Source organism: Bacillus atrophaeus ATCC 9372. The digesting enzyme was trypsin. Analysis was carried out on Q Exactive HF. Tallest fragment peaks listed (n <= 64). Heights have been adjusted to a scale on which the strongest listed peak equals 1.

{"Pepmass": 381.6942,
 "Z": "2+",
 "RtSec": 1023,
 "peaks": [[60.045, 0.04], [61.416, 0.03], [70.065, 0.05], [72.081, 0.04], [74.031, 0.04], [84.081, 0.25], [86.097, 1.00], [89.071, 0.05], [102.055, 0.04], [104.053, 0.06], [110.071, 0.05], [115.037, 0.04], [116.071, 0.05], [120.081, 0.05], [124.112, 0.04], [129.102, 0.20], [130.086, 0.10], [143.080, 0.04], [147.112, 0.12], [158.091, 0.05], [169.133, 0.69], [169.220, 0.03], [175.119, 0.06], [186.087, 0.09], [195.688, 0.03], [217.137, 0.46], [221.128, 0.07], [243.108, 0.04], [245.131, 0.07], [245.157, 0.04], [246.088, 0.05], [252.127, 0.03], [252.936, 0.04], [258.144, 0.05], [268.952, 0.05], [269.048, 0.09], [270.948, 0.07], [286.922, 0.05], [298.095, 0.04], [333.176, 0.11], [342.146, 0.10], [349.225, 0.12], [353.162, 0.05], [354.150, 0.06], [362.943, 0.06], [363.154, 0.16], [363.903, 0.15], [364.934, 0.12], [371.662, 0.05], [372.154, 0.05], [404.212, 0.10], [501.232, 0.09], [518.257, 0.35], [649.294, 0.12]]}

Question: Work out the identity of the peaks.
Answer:
147.112 → y(1) +K
333.176 → y(3) +GE
404.212 → y(4) +A
518.257 → y(5) +N
649.294 → y(6) +M
245.131 → b(2) +LM
129.102 → y(1)-H2O
130.086 → y(1)-NH3
258.144 → y(2)-H2O
501.232 → y(5)-NH3
342.146 → b(3)-NH3
217.137 → a(2)
158.091 → int(NA-CO)
186.087 → int(NA)
243.108 → int(NAG)
246.088 → int(MN)
84.081 → Imm-K-NH3
86.097 → Imm-L/I
102.055 → Imm-E
104.053 → Imm-M

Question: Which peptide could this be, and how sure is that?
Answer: LMNAGEK 99%